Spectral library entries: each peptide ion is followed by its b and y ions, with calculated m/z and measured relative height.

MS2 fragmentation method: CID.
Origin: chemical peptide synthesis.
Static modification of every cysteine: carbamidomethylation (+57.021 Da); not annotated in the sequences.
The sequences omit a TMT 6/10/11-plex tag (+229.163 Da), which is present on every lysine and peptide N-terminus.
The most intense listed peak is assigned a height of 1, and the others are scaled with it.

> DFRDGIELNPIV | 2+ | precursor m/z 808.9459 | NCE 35
m/z 328.2231; int 0.043; ann y3
m/z 345.1971; int 0.086; ann b1
m/z 442.2660; int 0.032; ann y4
m/z 467.2532; int 0.011; ann b6^2
m/z 492.2656; int 0.054; ann b2
m/z 531.7745; int 0.108; ann b7^2
m/z 555.3501; int 0.011; ann y5
m/z 563.3168; int 0.032; ann y10^2
m/z 588.3165; int 0.065; ann b8^2
m/z 636.8510; int 0.043; ann y11^2
m/z 645.3380; int 0.720; ann b9^2
m/z 648.3667; int 0.032; ann b3
m/z 684.3926; int 0.043; ann y6
m/z 693.8644; int 0.946; ann b10^2
m/z 750.4064; int 1.000; ann b11^2
m/z 763.3936; int 0.215; ann b4
m/z 854.4982; int 0.021; ann y8
m/z 933.4991; int 0.032; ann b6
m/z 969.5251; int 0.021; ann y9
m/z 1062.5417; int 0.075; ann b7
m/z 1125.6262; int 0.032; ann y10
m/z 1175.6259; int 0.075; ann b8
m/z 1272.6947; int 0.129; ann y11
m/z 1289.6687; int 0.258; ann b9
m/z 1386.7214; int 0.032; ann b10

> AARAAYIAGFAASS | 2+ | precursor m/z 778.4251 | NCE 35
m/z 473.7872; int 0.030; ann b7^2
m/z 509.3058; int 0.060; ann b8^2
m/z 528.3455; int 0.010; ann b3
m/z 537.8165; int 0.100; ann b9^2
m/z 610.2831; int 0.020; ann y7
m/z 611.3507; int 0.520; ann b10^2
m/z 646.8693; int 1.000; ann b11^2
m/z 670.4198; int 0.030; ann b5
m/z 682.3878; int 0.940; ann b12^2
m/z 725.9039; int 0.510; ann b13^2
m/z 833.4831; int 0.050; ann b6
m/z 946.5671; int 0.100; ann b7
m/z 1017.6043; int 0.100; ann b8
m/z 1074.6257; int 0.080; ann b9
m/z 1221.6942; int 0.060; ann b10
m/z 1255.6429; int 0.010; ann y13
m/z 1292.7313; int 0.040; ann b11
m/z 1363.7684; int 0.020; ann b12

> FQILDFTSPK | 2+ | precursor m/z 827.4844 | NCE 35
m/z 376.2757; int 0.130; ann y1
m/z 377.2386; int 0.150; ann b1
m/z 473.3285; int 0.620; ann y2
m/z 505.2972; int 0.370; ann b2
m/z 560.3605; int 0.220; ann y3
m/z 618.3813; int 0.350; ann b3
m/z 661.4082; int 0.220; ann y4
m/z 731.4653; int 0.280; ann b4
m/z 808.4766; int 0.870; ann y5
m/z 846.4922; int 1.000; ann b5
m/z 923.5035; int 0.310; ann y6
m/z 993.5607; int 0.200; ann b6
m/z 1036.5876; int 0.360; ann y7
m/z 1094.6084; int 0.220; ann b7
m/z 1149.6716; int 0.190; ann y8
m/z 1181.6404; int 0.230; ann b8
m/z 1277.7302; int 0.120; ann y9
m/z 1278.6931; int 0.060; ann b9

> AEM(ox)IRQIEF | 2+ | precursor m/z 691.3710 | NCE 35
m/z 430.2499; int 0.125; ann b2
m/z 544.3102; int 0.125; ann b7^2
m/z 577.2853; int 0.750; ann b3
m/z 608.8315; int 1.000; ann b8^2

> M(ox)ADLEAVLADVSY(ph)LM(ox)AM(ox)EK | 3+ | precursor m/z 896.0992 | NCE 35
m/z 362.1991; int 0.012; ann y4^2
m/z 376.2757; int 0.561; ann y1
m/z 377.2056; int 0.134; ann b1
m/z 448.2427; int 0.037; ann b2
m/z 492.2588; int 0.110; ann y6^2
m/z 505.3183; int 0.476; ann y2
m/z 563.2697; int 0.073; ann b3
m/z 613.7736; int 0.085; ann y7^2
m/z 652.3537; int 0.500; ann y3
m/z 657.2896; int 0.244; ann y8^2
m/z 676.3537; int 0.085; ann b4
m/z 706.8239; int 0.207; ann y9^2
m/z 723.3909; int 0.781; ann y4
m/z 764.3373; int 0.232; ann y10^2
m/z 799.8559; int 0.171; ann y11^2
m/z 805.3963; int 0.268; ann b5
m/z 856.3979; int 0.451; ann y12^2
m/z 870.4263; int 0.830; ann y5
m/z 876.4334; int 0.768; ann b6
m/z 905.9321; int 0.037; ann y13^2
m/z 941.4507; int 0.049; ann y14^2
m/z 975.5018; int 1.000; ann b7
m/z 983.5103; int 0.951; ann y6
m/z 1005.9720; int 0.061; ann y15^2
m/z 1062.5140; int 0.049; ann y16^2
m/z 1088.5859; int 0.427; ann b8
m/z 1120.0275; int 0.049; ann y17^2
m/z 1155.5460; int 0.049; ann y18^2
m/z 1159.6230; int 0.561; ann b9
m/z 1226.5399; int 0.293; ann y7
m/z 1274.6500; int 0.329; ann b10
m/z 1313.5720; int 0.488; ann y8
m/z 1373.7184; int 0.439; ann b11
m/z 1412.6404; int 0.037; ann y9
m/z 1460.7504; int 0.085; ann b12
m/z 1527.6674; int 0.073; ann y10
m/z 1598.7045; int 0.024; ann y11
m/z 1703.7800; int 0.122; ann b13
m/z 1816.8641; int 0.049; ann b14
m/z 1963.8995; int 0.024; ann b15

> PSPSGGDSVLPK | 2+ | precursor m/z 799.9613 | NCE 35
m/z 376.2757; int 0.120; ann y1
m/z 414.2550; int 0.150; ann b2
m/z 472.7843; int 0.040; ann y7^2
m/z 473.3285; int 1.000; ann y2
m/z 586.4125; int 0.150; ann y3
m/z 598.3398; int 0.040; ann b4
m/z 655.3613; int 0.030; ann b5
m/z 685.4810; int 0.050; ann y4
m/z 712.3827; int 0.030; ann b6
m/z 772.5130; int 0.470; ann y5
m/z 827.4097; int 0.630; ann b7
m/z 887.5400; int 0.020; ann y6
m/z 914.4417; int 0.110; ann b8
m/z 944.5614; int 0.030; ann y7
m/z 1001.5829; int 0.040; ann y8
m/z 1013.5101; int 0.330; ann b9
m/z 1088.6149; int 0.020; ann y9
m/z 1126.5941; int 0.730; ann b10
m/z 1185.6677; int 0.190; ann y10
m/z 1223.6470; int 0.010; ann b11
m/z 1272.6997; int 0.020; ann y11